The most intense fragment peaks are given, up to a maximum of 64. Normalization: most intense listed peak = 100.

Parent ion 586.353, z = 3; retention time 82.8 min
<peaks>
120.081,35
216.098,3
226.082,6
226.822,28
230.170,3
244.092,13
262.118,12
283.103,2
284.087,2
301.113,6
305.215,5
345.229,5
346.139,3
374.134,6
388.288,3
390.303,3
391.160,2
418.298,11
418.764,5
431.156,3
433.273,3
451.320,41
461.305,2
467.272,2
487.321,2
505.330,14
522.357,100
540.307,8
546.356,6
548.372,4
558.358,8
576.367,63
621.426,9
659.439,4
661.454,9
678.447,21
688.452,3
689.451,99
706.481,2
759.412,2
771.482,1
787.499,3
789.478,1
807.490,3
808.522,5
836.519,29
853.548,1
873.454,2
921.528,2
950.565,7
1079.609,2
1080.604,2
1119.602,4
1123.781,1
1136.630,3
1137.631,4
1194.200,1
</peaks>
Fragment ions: 522.36 = y2; 689.45 = b4; 576.37 = b3; 451.32 = y1; 120.08 = immonium F; 836.52 = b5; 678.45 = y4; 505.33 = b2; 244.09 = NE internal; 262.12 = FN internal; 418.30 = b1; 621.43 = y3; 661.45 = a4; 558.36 = b3-H2O; 950.57 = b6; 301.11 = NEG internal; 226.08 = NE-H2O internal; 808.52 = a5; 305.22 = intact tag; 1119.60 = b8-NH3; 1137.63 = b8 M+1; 548.37 = a3; 1136.63 = b8; 216.10 = NE-CO internal; 807.49 = y5; 390.30 = a1; 487.32 = b2-H2O; 391.16 = FNE internal; 921.53 = y6; 1080.60 = b7 M+1; 283.10 = NEG-H2O internal; 1079.61 = b7; 789.48 = y5-H2O
Leading candidate: [+304.2071]-LSALFNEGVAK[+304.2071] (prob. 0.99)
Modifications: a TMTpro tag on the N-terminus and a TMTpro tag on K11 | Elemental formula: C68[13C]14H135N15[15N]4O22 | Calculated monoisotopic mass: 1756.0380 Da | Share of listed intensity explained: 84% | Cleavages seen: 10 of 10 | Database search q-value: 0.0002 | Protein's organism: Bdellovibrio bacteriovorus | Precursor neutral mass: 1756.037 Da | Order taken from the database: none

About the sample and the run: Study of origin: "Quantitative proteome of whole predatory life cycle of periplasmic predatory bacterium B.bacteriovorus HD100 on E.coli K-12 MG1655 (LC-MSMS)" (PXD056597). Source organism: Bdellovibrio bacteriovorus HD100. Enzymatic digestion was performed using trypsin. The data come from Orbitrap Fusion Lumos.